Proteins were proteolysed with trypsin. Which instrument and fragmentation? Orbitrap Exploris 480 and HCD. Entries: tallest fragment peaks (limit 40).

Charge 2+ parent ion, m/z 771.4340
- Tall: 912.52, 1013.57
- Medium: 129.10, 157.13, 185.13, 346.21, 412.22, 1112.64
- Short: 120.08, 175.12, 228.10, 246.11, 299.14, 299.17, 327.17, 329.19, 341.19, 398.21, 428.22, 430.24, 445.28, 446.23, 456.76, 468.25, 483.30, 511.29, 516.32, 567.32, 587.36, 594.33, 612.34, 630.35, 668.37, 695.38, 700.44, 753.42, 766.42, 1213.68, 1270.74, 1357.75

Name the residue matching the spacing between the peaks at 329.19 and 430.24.
Between the peaks lies a gap of 101.05, matching threonine (T), for which the residue mass is 101.05.

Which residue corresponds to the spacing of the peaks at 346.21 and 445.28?
The step is 99.07; valine (V) has residue mass 99.07 and matches it.

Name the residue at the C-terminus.
The residue is lysine (K).

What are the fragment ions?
[(912.52, "y9"), (1013.57, "y10"), (1112.64, "y11"), (185.13, "b2"), (157.13, "a2"), (129.10, "y1-H2O"), (412.22, "b5-H2O"), (346.21, "y3"), (516.32, "y5"), (511.29, "b6-H2O"), (445.28, "y4"), (567.32, "int(PDLAAV)"), (1357.75, "y14"), (700.44, "y7"), (612.34, "b7-H2O"), (430.24, "b5"), (587.36, "y6"), (1213.68, "y12"), (228.10, "int(SGT-H2O)"), (246.11, "int(SGT)"), (329.19, "b4"), (456.76, "y9++"), (630.35, "b7"), (299.17, "int(AVQ)")]

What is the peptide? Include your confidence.
1. LASGTVTPDLAAVQAK (99%)

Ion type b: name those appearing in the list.
b2, b4, b5 and b7.

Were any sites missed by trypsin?
None were missed.

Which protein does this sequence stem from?
Dihydrolipoyl dehydrogenase (C3Y92_06225, A0A4P6HIH4, Solidesulfovibrio carbinolicus), residues 71 to 86.